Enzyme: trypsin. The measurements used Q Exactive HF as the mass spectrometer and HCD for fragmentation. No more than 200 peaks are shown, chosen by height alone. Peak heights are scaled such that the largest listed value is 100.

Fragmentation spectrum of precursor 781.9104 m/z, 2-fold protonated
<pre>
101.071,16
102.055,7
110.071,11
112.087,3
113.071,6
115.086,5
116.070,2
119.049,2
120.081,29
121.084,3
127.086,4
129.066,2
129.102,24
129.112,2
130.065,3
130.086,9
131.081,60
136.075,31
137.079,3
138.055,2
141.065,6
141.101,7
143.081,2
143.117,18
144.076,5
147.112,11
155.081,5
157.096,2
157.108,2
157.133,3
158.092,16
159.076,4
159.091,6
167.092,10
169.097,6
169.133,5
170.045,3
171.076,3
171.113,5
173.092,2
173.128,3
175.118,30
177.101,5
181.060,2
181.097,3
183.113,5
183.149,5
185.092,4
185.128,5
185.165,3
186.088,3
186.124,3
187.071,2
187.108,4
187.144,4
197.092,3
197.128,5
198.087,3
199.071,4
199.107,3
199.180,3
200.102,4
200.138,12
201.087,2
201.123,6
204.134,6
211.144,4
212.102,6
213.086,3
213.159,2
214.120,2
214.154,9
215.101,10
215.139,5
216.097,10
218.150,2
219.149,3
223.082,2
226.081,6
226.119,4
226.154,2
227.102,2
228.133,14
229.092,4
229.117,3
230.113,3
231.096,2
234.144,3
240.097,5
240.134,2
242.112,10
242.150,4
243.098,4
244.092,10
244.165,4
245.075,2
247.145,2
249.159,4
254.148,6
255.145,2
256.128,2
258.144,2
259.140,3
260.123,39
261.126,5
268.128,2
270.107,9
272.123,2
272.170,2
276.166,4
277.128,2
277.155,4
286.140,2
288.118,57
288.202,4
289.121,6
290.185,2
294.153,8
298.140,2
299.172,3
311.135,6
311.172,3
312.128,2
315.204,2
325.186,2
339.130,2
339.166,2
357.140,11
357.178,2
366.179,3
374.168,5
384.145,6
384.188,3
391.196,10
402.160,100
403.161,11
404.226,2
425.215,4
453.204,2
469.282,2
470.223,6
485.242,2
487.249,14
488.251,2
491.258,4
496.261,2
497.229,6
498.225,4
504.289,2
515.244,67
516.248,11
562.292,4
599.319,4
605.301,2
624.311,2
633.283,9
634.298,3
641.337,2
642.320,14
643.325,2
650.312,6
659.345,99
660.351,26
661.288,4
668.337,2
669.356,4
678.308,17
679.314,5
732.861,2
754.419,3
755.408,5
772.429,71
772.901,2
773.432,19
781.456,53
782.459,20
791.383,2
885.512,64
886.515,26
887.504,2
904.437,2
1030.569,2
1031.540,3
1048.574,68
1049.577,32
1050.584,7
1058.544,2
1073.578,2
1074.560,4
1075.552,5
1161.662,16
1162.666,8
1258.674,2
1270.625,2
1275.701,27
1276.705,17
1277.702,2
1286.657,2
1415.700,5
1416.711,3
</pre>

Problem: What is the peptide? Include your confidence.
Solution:
* (cam)-TENLYILPASQTR [fairly confident]

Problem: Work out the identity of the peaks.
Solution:
y1+ 175.12
y2+ 276.17
y3+ 404.23
y4+ 491.26
y5+ 562.29
y6+ 659.35
y7+ 772.43
y8+ 885.51
y9+ 1048.57
y10+ 1161.66
y11+ 1275.70
b1+ 159.08
b2+ 288.12
b3+ 402.16
b4+ 515.24
b5+ 678.31
y1-H2O+ 157.11
y1-NH3+ 158.09
y2-NH3+ 259.14
y6-H2O+ 641.34
y6-NH3+ 642.32
y7-H2O+ 754.42
y7-NH3+ 755.41
y9-H2O+ 1030.57
y9-NH3+ 1031.54
y11-NH3+ 1258.67
b2-H2O+ 270.11
b4-H2O+ 497.23
b11-NH3+ 1270.63
a1+ 131.08
a2+ 260.12
a3+ 374.17
a4+ 487.25
a5+ 650.31
prec-H2O++ 772.90
int PA-CO 141.10
int PA 169.10
int LP-CO 183.15
int SQ-H2O 198.09
int NL-CO 200.14
int LP 211.14
int QT-H2O 212.10
int SQ 216.10
int EN-H2O 226.08
int NL 228.13
int QT 230.11
int EN 244.09
int LY-CO 249.16
int PAS 256.13
int LY 277.16
int ENL-H2O 339.17
int ENL 357.18
int PASQ 384.19
int NLY 391.20
Q immonium 101.07
E immonium 102.06
R-NH3 immonium 112.09
R immonium 129.11
Y immonium 136.08
Y immonium iso1 137.08
a2+ iso1 261.13
b2+ iso1 289.12
b3+ iso1 403.16
a4+ iso1 488.25
b4+ iso1 516.25
y6-NH3+ iso1 643.33
y6+ iso1 660.35
b5+ iso1 679.31
y7+ iso1 773.43
y8+ iso1 886.52
y9+ iso1 1049.58
y9+ iso2 1050.58
y10+ iso1 1162.67
y11+ iso1 1276.71
y11+ iso2 1277.70

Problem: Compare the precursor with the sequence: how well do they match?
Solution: Since the calculated m/z is 781.9123, the error works out to -2.4 ppm.